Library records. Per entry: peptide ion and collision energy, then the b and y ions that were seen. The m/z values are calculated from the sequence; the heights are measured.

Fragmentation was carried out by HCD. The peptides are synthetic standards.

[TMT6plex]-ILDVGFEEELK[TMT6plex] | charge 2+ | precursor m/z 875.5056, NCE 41
1407.757 (3%) = y(10); 1374.735 (1%) = b(10); 1294.673 (3%) = y(9); 1261.651 (5%) = b(9); 1179.646 (7%) = y(8);
1132.609 (5%) = b(8); 1080.578 (9%) = y(7); 1023.556 (3%) = y(6); 1003.566 (7%) = b(7); 876.488 (5%) = y(5);
874.524 (6%) = b(6); 747.445 (9%) = y(4); 727.455 (16%) = b(5); 670.434 (11%) = b(4); 618.402 (11%) = y(3);
571.365 (100%) = b(3); 489.360 (25%) = y(2); 456.338 (23%) = b(2); 376.276 (49%) = y(1); 343.254 (69%) = b(1)

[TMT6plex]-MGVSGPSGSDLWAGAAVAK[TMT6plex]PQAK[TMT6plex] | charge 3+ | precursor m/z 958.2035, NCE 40
1673.815 (2%) = b(16); 1602.778 (2%) = b(15); 1474.720 (2%) = b(13); 1469.920 (3%) = y(11); 1403.683 (3%) = b(12);
1398.883 (4%) = y(10); 1270.825 (3%) = y(8); 1217.603 (20%) = b(11); 1199.788 (3%) = y(7); 1104.519 (57%) = b(10);
1100.719 (10%) = y(6); 1029.682 (9%) = y(5); 989.492 (4%) = b(9); 942.559 (1%) = y(14)++; 902.460 (6%) = b(8);
845.439 (11%) = b(7); 758.407 (2%) = b(6); 735.464 (3%) = y(11)++; 699.945 (3%) = y(10)++; 672.424 (100%) = y(4);
671.435 (6%) = y(9)++; 661.354 (32%) = b(5); 635.916 (3%) = y(8)++; 604.333 (28%) = b(4); 600.397 (4%) = y(7)++;
575.371 (6%) = y(3); 550.863 (4%) = y(6)++; 517.301 (41%) = b(3); 447.313 (23%) = y(2); 418.232 (31%) = b(2);
376.276 (38%) = y(1); 361.211 (17%) = b(1); 288.189 (1%) = y(3)++

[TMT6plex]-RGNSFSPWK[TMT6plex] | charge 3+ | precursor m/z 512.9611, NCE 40
1161.600 (2%) = b(8); 1151.605 (2%) = y(8); 980.540 (2%) = y(6); 893.508 (2%) = y(5); 878.468 (13%) = b(6);
791.436 (10%) = b(5); 746.440 (27%) = y(4); 659.408 (72%) = y(3); 644.368 (13%) = b(4); 581.304 (2%) = b(8)++;
562.355 (100%) = y(2); 557.336 (5%) = b(3); 488.264 (9%) = b(7)++; 443.293 (3%) = b(2); 439.738 (21%) = b(6)++;
396.222 (20%) = b(5)++; 386.271 (7%) = b(1); 376.276 (99%) = y(1); 373.724 (5%) = y(4)++; 330.208 (27%) = y(3)++;
322.688 (29%) = b(4)++; 279.172 (6%) = b(3)++; 222.150 (5%) = b(2)++; 193.639 (5%) = b(1)++

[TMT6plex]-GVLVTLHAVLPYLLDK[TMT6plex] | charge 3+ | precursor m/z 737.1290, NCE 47
1090.671 (2%) = y(7); 1020.640 (1%) = b(8); 977.587 (15%) = y(6); 949.603 (3%) = b(7); 880.534 (5%) = y(5);
812.544 (80%) = b(6); 717.471 (11%) = y(4); 699.460 (100%) = b(5); 604.387 (17%) = y(3); 598.413 (52%) = b(4);
560.358 (1%) = b(9)++; 510.824 (12%) = b(8)++; 499.344 (46%) = b(3); 491.303 (19%) = y(2); 475.305 (29%) = b(7)++;
386.260 (26%) = b(2); 376.276 (59%) = y(1); 287.192 (7%) = b(1)

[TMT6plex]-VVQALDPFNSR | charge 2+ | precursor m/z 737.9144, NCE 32
1146.590 (8%) = y(10); 1099.635 (1%) = b(8); 1047.522 (4%) = y(9); 919.463 (3%) = y(8); 855.514 (65%) = b(6);
848.426 (1%) = y(7); 740.487 (5%) = b(5); 735.342 (1%) = y(6); 627.403 (7%) = b(4); 620.315 (100%) = y(5);
556.366 (7%) = b(3); 428.307 (9%) = b(2); 329.239 (14%) = b(1); 262.151 (1%) = y(2); 175.119 (3%) = y(1)

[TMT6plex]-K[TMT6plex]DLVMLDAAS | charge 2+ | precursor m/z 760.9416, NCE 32
1273.759 (1%) = b(7); 1045.648 (3%) = b(5); 914.608 (3%) = b(4); 815.539 (2%) = b(3); 708.420 (14%) = b(9)++;
702.455 (3%) = b(2); 672.902 (39%) = b(8)++; 637.383 (100%) = b(7)++; 587.428 (1%) = b(1); 579.870 (16%) = b(6)++;
523.328 (36%) = b(5)++; 177.087 (3%) = y(2)

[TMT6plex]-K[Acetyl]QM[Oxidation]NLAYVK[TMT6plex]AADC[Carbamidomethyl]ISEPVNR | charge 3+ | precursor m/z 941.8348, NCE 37
1687.900 (2%) = y(13); 1588.831 (6%) = y(12); 1325.193 (2%) = b(19)++; 1231.574 (19%) = y(11); 1170.111 (4%) = b(16)++;
1160.536 (15%) = y(10); 1136.597 (5%) = b(7); 1089.499 (11%) = y(9); 1075.067 (6%) = y(17)++; 1018.046 (4%) = y(16)++;
1005.531 (3%) = b(13)++; 974.472 (58%) = y(8); 973.534 (17%) = b(6); 961.504 (8%) = y(15)++; 925.985 (19%) = y(14)++;
925.516 (13%) = b(12)++; 902.497 (5%) = b(5); 868.003 (3%) = b(11)++; 844.454 (9%) = y(13)++; 832.484 (5%) = b(10)++;
814.442 (7%) = y(7); 796.965 (9%) = b(9)++; 794.919 (15%) = y(12)++; 789.413 (7%) = b(4); 701.358 (17%) = y(6);
675.370 (3%) = b(3); 614.326 (8%) = y(5); 528.334 (30%) = b(2); 485.283 (100%) = y(4); 451.752 (8%) = b(5)++;
400.276 (58%) = b(1); 395.210 (6%) = b(4)++; 338.189 (2%) = b(3)++; 289.162 (8%) = y(2); 175.119 (35%) = y(1)

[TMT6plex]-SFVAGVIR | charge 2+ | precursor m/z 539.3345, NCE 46
790.466 (9%) = b(6); 761.467 (10%) = y(7); 691.398 (100%) = b(5); 634.376 (45%) = b(4); 614.398 (8%) = y(6);
563.339 (52%) = b(3); 515.330 (12%) = y(5); 464.271 (52%) = b(2); 444.293 (8%) = y(4); 387.271 (3%) = y(3);
317.202 (32%) = b(1); 288.203 (9%) = y(2); 175.119 (83%) = y(1)

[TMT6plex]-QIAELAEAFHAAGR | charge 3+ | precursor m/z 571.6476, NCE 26
1202.662 (9%) = b(9); 1055.593 (18%) = b(8); 984.556 (15%) = b(7); 929.459 (15%) = y(9); 858.422 (27%) = y(8);
855.514 (21%) = b(6); 784.477 (35%) = b(5); 769.912 (3%) = b(13)++; 741.401 (10%) = b(12)++; 729.379 (40%) = y(7);
705.883 (19%) = b(11)++; 671.393 (82%) = b(4); 670.364 (36%) = b(10)++; 658.342 (56%) = y(6); 586.296 (5%) = y(11)++;
542.350 (14%) = b(3); 521.775 (25%) = y(10)++; 511.274 (100%) = y(5); 471.313 (11%) = b(2); 465.233 (25%) = y(9)++;
429.714 (32%) = y(8)++; 374.215 (67%) = y(4); 365.193 (49%) = y(7)++; 358.229 (7%) = b(1); 329.675 (35%) = y(6)++;
303.178 (27%) = y(3); 256.140 (61%) = y(5)++; 232.140 (11%) = y(2); 175.119 (7%) = y(1); 120.081 (15%) = F immonium

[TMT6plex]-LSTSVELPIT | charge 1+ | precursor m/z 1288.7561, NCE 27
1169.698 (25%) = b(9); 1056.614 (6%) = b(8); 959.561 (100%) = b(7); 846.477 (43%) = b(6); 717.434 (9%) = b(5);
618.366 (5%) = b(4); 531.334 (2%) = b(3); 430.286 (2%) = b(2); 343.254 (2%) = b(1); 330.202 (1%) = y(3)